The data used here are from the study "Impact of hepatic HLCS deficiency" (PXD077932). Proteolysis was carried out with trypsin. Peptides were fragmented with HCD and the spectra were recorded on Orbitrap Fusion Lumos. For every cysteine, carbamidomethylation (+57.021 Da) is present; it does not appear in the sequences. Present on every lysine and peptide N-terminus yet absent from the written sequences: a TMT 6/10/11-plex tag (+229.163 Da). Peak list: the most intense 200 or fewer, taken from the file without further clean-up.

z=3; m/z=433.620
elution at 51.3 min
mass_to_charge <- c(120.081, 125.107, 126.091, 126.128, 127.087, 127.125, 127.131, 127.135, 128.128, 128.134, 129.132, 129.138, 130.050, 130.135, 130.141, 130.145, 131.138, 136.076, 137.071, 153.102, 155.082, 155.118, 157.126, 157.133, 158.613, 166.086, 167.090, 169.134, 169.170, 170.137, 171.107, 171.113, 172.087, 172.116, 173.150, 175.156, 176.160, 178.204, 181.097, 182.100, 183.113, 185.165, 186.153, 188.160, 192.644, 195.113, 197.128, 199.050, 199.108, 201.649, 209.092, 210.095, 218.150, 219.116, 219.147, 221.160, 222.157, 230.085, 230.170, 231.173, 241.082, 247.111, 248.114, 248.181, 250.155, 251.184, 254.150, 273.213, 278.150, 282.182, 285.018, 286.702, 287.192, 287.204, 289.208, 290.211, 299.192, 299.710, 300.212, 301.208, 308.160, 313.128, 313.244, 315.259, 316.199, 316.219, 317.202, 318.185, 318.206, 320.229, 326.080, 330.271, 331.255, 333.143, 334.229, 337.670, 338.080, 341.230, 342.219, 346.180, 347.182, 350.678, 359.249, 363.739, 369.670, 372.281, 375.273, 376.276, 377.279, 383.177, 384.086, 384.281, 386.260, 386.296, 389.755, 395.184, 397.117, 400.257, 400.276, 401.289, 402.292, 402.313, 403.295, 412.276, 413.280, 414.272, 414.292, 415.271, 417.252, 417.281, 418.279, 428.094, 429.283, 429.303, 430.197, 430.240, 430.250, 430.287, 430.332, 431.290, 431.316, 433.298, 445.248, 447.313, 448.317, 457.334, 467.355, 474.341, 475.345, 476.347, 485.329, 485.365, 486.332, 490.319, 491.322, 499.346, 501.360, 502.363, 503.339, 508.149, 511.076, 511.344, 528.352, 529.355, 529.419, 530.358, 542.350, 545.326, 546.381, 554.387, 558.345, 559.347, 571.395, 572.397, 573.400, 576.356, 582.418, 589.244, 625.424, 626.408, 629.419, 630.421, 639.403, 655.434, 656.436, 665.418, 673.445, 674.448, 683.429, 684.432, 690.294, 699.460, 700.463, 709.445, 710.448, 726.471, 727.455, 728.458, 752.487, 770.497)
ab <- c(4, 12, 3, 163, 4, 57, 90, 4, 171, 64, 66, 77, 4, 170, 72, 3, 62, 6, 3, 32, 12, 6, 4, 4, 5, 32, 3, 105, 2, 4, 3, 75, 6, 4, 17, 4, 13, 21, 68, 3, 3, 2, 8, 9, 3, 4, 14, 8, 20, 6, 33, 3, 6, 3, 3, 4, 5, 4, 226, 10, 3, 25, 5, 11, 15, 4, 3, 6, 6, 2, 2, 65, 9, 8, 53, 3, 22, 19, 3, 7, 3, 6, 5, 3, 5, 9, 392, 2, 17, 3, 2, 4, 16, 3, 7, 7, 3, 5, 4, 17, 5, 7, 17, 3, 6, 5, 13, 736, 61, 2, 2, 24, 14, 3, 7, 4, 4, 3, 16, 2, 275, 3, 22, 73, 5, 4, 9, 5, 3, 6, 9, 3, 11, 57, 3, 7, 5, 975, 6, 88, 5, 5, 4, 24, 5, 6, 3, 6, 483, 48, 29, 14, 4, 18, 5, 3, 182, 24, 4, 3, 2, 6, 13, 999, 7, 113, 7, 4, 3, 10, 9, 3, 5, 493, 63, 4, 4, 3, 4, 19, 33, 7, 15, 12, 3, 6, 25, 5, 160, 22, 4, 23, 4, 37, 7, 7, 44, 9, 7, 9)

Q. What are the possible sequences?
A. SIVPTPVK 99%

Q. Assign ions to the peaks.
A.
  376.276 y1
  475.345 y2
  572.397 y3
  286.702 y3 2+
  673.445 y4
  770.497 y5
  317.202 b1
  430.287 b2
  529.355 b3
  626.408 b4
  727.455 b5
  359.249 y1-NH3
  457.334 y2-H2O
  554.387 y3-H2O
  655.434 y4-H2O
  752.487 y5-H2O
  412.276 b2-H2O
  511.344 b3-H2O
  709.445 b5-H2O
  289.208 a1
  402.292 a2
  501.360 a3
  699.460 a5
  169.134 internal-VP-CO
  171.113 internal-PT-CO
  181.097 internal-PT-H2O
  197.128 internal-VP
  199.108 internal-PT
  230.170 tag ion
  126.128 reporter ion
  127.125 reporter ion
  127.131 reporter ion
  127.135 reporter ion
  128.128 reporter ion
  128.134 reporter ion
  129.132 reporter ion
  129.138 reporter ion
  130.135 reporter ion
  130.141 reporter ion
  130.145 reporter ion
  131.138 reporter ion
  170.137 internal-VP-CO isotope
  172.116 internal-PT-CO isotope
  182.100 internal-PT-H2O isotope
  231.173 tag ion isotope
  287.204 y3 2+ isotope
  290.211 a1 isotope
  318.206 b1 isotope
  377.279 y1 isotope
  403.295 a2 isotope
  413.280 b2-H2O isotope
  431.290 b2 isotope
  476.347 y2 isotope
  502.363 a3 isotope
  530.358 b3 isotope
  573.400 y3 isotope
  656.436 y4-H2O isotope
  674.448 y4 isotope
  700.463 a5 isotope
  710.448 b5-H2O isotope
  728.458 b5 isotope